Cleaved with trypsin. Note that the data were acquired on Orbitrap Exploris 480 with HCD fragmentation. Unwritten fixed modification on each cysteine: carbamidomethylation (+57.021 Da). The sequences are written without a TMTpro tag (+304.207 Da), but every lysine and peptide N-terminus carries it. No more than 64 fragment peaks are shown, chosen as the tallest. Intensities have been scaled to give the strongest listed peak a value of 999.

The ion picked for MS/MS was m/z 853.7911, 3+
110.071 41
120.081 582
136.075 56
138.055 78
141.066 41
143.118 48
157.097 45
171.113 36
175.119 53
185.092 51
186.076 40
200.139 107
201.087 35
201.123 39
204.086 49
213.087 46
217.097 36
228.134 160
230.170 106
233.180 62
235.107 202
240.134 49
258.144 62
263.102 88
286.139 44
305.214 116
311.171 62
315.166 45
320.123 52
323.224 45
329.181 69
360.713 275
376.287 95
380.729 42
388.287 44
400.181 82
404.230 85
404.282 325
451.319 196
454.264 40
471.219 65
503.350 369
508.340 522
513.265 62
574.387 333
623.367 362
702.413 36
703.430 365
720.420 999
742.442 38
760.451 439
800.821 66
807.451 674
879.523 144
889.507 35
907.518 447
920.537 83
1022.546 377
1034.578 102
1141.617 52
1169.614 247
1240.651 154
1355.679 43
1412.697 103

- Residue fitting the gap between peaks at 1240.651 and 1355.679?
  A difference of 115.028 is observed; it matches asparagine (N) with deamidation, residue mass 115.027.

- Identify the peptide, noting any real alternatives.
  VVAEGFDFAN(deam)GINISPDGK, probability 0.99

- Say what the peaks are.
  451.319 = y(1)+ +K, 508.340 = y(2)+ +G, 623.367 = y(3)+ +D, 720.420 = y(4)+ +P, 360.713 = y(4)++, 807.451 = y(5)+ +S, 404.230 = y(5)++, 920.537 = y(6)+ +I, 1034.578 = y(7)+ +N, 404.282 = b(1)+ +V, 503.350 = b(2)+ +V, 574.387 = b(3)+ +A, 703.430 = b(4)+ +E, 760.451 = b(5)+ +G, 907.518 = b(6)+ +F, 1022.546 = b(7)+ +D, 1169.614 = b(8)+ +F, 1240.651 = b(9)+ +A, 1355.679 = b(10)+ +N(deam), 1412.697 = b(11)+ +G, 702.413 = y(4)-H2O+, 742.442 = b(5)-H2O+, 889.507 = b(6)-H2O+, 376.287 = a(1)+, 879.523 = a(6)+, 1141.617 = a(8)+, 143.118 = VA-CO internal, 157.097 = SP-CO internal, 171.113 = VA internal, 185.092 = SP internal, 200.139 = IN-CO internal, 201.087 = AE internal, 201.123 = IS internal, 213.087 = PD internal, 228.134 = IN internal, 235.107 = FD-CO internal, 263.102 = FD internal, 286.139 = N(deam)GI internal, 315.166 = NIS internal, 320.123 = GFD internal, 400.181 = N(deam)GIN internal, 120.081 = imm F, 305.214 = tag ion

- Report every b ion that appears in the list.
  b1, b2, b3, b4, b5, b6, b7, b8, b9, b10 and b11.

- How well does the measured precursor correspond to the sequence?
  Calculated m/z 853.7911 implies an error of 0.0 ppm.